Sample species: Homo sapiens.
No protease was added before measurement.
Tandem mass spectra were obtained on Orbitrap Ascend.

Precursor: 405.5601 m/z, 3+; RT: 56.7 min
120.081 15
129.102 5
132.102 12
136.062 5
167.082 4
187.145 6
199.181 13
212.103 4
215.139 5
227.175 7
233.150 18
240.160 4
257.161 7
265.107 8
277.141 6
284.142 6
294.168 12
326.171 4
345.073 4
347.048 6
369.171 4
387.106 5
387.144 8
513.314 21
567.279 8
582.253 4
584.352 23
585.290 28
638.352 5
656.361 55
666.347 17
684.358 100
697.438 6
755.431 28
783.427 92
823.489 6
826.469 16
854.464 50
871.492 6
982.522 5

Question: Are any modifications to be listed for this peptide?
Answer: No, none to report.

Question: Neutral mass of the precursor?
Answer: 1213.658 Da, calculated as (m/z − 1.00728) × 3.

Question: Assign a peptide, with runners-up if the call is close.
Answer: RHFGSVVAQTI
How sure: very strong
Competing matches: none

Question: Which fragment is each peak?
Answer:
120.081,imm(F)
132.102,y1
215.139,y2-H2O
233.150,y2
277.141,b2-NH3
284.142,b5-H2O++
294.168,b2
567.279,b5-H2O
585.290,b5
656.361,a6
666.347,b6-H2O
684.358,b6
755.431,a7
783.427,b7
826.469,a8
854.464,b8
982.522,b9

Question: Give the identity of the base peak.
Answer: That peak, m/z 684.358, is b6: the first 6 residues (RHFGSV), charge 1+.

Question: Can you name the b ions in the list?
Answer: b2, b5, b6, b7, b8 and b9.